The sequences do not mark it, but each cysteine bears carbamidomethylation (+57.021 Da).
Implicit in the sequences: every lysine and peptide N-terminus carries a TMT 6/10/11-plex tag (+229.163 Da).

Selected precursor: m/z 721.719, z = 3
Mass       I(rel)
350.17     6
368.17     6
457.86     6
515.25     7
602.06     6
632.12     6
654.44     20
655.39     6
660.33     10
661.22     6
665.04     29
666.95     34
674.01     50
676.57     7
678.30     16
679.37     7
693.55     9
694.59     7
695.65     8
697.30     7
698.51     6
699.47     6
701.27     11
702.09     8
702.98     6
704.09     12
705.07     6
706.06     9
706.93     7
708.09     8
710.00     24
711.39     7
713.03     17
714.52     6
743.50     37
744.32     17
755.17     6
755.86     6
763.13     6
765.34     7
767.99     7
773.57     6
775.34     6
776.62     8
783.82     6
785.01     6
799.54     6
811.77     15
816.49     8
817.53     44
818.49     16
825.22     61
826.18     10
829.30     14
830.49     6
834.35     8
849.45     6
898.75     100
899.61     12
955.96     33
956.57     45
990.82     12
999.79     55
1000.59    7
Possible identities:
* LLVVYPWTQRYFDSF | near certain
Elemental formula: C104[13C]4H152N21[15N]O25
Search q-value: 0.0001
Observed mass: 2162.135 Da
Specificity: one end was not made by the enzyme
Order taken from the database: L1-V4, P6-Q9
Fragment assignments:
- y3, 368.17
- y4, 515.25
- y5, 678.30
- y6, 834.35
- y10 2+, 674.01
- b4, 654.44
- b5, 817.53
- b10 2+, 743.50
- b11 2+, 825.22
- b12 2+, 898.75
- b13 2+, 955.96
- b14 2+, 999.79
- y3-H2O, 350.17
- y5-H2O, 660.33
- b5-H2O, 799.54
- b14-H2O 2+, 990.82
- b4 isotope, 655.39
- y5 isotope, 679.37
- b5 isotope, 818.49

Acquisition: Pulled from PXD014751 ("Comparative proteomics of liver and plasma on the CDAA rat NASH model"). The sample derives from Rattus norvegicus. Experimental condition: strain: Han Wistar (RjHan:WI); time: 12 weeks on diet; diet: CDAA and CSAA animals mixed in one TMT plex. Protein digestion was performed with trypsin. The peptide ions were fragmented by CID; the mass spectrometer was Orbitrap Fusion Lumos. MS2 resolution: low (0.5 m/z tolerance).